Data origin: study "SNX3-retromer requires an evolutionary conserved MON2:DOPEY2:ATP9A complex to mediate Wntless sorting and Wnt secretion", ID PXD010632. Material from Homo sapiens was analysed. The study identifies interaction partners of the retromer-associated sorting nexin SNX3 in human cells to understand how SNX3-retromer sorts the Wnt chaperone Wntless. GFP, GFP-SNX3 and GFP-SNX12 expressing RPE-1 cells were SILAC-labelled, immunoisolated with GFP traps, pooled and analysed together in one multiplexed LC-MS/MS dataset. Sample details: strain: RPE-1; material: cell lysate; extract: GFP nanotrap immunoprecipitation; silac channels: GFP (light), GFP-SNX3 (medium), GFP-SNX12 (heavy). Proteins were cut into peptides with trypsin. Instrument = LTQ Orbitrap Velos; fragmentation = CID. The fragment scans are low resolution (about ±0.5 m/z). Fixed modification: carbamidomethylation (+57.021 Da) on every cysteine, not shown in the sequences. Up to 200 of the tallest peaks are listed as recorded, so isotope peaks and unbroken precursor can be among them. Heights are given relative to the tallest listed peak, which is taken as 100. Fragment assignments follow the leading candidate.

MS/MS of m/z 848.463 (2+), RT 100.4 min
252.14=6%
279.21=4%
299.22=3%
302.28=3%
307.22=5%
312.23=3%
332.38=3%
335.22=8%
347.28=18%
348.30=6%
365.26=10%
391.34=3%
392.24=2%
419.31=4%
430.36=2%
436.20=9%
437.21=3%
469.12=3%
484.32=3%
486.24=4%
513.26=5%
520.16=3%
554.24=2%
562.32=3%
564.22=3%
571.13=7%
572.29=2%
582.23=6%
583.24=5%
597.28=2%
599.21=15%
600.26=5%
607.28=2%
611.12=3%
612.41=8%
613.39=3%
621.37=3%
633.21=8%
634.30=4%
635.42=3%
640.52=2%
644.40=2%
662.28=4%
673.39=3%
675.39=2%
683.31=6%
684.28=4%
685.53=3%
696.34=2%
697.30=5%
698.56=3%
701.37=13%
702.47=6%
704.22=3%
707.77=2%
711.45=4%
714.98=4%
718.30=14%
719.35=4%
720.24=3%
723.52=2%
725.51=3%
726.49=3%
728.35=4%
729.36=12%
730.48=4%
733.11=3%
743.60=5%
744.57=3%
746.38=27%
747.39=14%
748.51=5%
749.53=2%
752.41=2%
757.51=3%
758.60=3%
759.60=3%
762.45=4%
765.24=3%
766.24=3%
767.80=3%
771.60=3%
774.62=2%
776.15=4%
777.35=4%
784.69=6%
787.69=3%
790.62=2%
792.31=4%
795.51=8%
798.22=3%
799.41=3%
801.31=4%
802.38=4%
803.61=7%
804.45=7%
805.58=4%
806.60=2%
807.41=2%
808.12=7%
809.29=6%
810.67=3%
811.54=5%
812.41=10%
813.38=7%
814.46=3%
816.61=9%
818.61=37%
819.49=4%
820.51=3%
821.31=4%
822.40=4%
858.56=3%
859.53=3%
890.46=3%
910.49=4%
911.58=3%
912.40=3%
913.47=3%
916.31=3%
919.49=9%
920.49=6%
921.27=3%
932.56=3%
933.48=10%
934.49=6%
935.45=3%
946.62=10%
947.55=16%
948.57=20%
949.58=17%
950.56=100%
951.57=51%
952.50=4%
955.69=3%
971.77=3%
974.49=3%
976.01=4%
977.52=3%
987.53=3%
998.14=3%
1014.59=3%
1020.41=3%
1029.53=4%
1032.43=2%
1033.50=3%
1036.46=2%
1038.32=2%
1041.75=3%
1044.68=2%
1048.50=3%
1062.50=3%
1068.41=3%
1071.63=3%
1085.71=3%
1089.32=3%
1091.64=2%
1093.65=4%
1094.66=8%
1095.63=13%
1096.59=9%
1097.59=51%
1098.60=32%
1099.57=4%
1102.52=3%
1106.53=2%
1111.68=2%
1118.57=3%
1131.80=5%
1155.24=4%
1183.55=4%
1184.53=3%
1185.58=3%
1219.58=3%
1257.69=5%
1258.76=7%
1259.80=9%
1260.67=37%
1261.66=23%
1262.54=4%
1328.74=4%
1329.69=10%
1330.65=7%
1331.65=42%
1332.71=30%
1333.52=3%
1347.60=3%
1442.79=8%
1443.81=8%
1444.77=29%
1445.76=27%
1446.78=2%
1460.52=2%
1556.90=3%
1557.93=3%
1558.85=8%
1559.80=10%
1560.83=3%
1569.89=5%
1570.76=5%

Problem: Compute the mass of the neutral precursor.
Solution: Result 1694.911 Da; calc: (m/z − 1.00728) × 2.

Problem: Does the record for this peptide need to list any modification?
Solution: Affirmative: a heavy SILAC label on R15.

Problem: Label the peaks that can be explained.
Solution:
b2 252.14
b3-H2O 347.28
b3 365.26
b4 436.20
b4 M+1 437.21
y5 513.26
b5-NH3 582.23
b5 599.21
b5 M+1 600.26
y6 612.41
y6 M+1 613.39
a6 718.30
y7 725.51
b6-H2O 728.35
b6-NH3 729.36
b6-NH3 M+1 730.48
b6 746.38
b6 M+1 747.39
y9-H2O 932.56
y9-NH3 933.48
y9-NH3 M+1 934.49
y9 950.56
y9 M+1 951.57
y10 1097.59
y10 M+1 1098.60
b10 1183.55
b10 M+1 1184.53
y11 1260.67
y11 M+1 1261.66
y12 1331.65
y12 M+1 1332.71
y13 1444.77
y13 M+1 1445.76
y14 1558.85
y14 M+1 1559.80

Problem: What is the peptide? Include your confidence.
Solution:
1. HNIAYFPQIVSVAAR[+10.0083], 99%

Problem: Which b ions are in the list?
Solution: b2, b3, b4, b5, b6 and b10.